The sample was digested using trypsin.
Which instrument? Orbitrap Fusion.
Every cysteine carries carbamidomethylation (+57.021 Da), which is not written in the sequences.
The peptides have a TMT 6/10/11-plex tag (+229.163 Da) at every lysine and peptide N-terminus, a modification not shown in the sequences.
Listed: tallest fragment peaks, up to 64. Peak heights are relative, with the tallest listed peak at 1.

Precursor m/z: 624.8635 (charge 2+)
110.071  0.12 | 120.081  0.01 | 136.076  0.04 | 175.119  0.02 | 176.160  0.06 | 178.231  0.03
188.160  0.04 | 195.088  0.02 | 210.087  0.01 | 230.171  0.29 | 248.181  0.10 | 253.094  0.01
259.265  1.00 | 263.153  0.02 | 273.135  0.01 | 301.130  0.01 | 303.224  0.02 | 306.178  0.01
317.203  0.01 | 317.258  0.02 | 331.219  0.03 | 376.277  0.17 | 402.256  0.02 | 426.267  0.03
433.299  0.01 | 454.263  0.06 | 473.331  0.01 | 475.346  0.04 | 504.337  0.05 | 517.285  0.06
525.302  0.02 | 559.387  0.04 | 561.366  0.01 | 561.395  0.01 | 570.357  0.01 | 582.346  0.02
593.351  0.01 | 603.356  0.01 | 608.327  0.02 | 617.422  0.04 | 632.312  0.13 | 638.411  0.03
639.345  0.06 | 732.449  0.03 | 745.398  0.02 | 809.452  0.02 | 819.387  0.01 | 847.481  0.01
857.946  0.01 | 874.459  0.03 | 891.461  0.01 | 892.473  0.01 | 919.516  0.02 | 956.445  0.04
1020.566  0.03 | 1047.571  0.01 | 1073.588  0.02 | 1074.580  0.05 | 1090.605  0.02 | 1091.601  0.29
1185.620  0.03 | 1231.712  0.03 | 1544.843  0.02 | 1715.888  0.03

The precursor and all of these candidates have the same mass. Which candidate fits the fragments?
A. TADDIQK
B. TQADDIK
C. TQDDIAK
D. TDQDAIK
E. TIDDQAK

Select A (TADDIQK).

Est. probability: 0.99
Ions assigned:
- 376.277: y(1)
- 504.337: y(2)
- 617.422: y(3)
- 732.449: y(4)
- 847.481: y(5)
- 331.219: b(1)
- 402.256: b(2)
- 517.285: b(3)
- 632.312: b(4)
- 745.398: b(5)
- 303.224: a(1)
- 230.171: cleaved tag